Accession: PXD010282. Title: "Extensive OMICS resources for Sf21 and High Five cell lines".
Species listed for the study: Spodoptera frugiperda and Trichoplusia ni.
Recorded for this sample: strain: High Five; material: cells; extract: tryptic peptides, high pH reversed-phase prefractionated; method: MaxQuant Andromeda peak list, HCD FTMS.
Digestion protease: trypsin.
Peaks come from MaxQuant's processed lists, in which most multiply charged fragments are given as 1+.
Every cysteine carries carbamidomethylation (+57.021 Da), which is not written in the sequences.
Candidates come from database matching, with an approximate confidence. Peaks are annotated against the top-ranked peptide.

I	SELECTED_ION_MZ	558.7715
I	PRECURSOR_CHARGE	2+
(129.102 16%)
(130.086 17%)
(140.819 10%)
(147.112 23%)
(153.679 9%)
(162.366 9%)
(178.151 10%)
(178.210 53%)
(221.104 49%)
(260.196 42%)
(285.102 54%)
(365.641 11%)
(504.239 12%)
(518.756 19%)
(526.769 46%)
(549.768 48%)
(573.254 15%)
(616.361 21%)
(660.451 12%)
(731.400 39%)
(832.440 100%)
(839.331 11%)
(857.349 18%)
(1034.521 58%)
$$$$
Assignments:
147.112: y1 +K
260.196: y2 +L
616.361: y5 +VQE
731.400: y6 +D
832.440: y7 +T
285.102: b2 +M[+15.9949]H
857.349: b7
129.102: y1-H2O
130.086: y1-NH3
221.104: b2-CH4SO
839.331: b7-H2O
526.769: precursor-CH4SO^2
549.768: precursor-H2O^2
Assignment: M[+15.9949]HTDVQELK
Conf.: confident, 99%
Mods: oxidation on M1
Formula: C46H77N13O17S
Bonds covered: 5 of 8
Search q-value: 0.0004